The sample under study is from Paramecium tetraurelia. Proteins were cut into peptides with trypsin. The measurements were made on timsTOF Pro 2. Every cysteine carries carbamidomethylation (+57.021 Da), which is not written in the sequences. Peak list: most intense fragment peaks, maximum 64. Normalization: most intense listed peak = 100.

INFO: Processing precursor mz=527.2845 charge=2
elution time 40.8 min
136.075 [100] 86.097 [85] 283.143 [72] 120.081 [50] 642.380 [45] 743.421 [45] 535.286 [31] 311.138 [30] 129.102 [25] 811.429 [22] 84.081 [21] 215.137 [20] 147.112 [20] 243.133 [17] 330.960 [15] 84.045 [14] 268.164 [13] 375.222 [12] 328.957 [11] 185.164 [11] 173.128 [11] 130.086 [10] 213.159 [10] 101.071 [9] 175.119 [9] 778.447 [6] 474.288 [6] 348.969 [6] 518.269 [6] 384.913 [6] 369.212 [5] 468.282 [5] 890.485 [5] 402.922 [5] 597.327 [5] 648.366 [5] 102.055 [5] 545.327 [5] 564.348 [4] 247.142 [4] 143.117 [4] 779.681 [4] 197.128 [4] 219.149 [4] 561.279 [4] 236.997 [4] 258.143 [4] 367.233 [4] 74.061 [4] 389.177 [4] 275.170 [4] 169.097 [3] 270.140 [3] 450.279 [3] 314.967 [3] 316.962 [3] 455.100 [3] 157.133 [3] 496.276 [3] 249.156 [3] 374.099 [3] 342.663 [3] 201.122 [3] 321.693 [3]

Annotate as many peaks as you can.
y1 (147.112), y3 (375.222), y4 (474.288), y5 (545.327), y6 (642.380), y6^2 (321.693), y7 (743.421), b2 (311.138), y1-H2O (129.102), y1-NH3 (130.086), y2-H2O (258.143), a2 (283.143), PA internal (169.097), PAV internal (268.164), PAVV internal (367.233), TPAV internal (369.212), PAVVE internal (496.276), immonium T (74.061), immonium E-H2O (84.045), immonium K-NH3 (84.081), immonium E (102.055), immonium F (120.081), immonium Y (136.075)

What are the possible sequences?
YFTPAVVEK 99%

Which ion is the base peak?
The peak at m/z 136.075 comes from immonium Y, that is, the immonium ion of tyrosine.

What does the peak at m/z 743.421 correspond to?
The signal at m/z 743.421 is annotated y7: the last 7 residues (TPAVVEK), charge 1+.

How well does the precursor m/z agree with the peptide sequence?
The theoretical value, m/z 527.2844, yields a relative error of +0.2 ppm.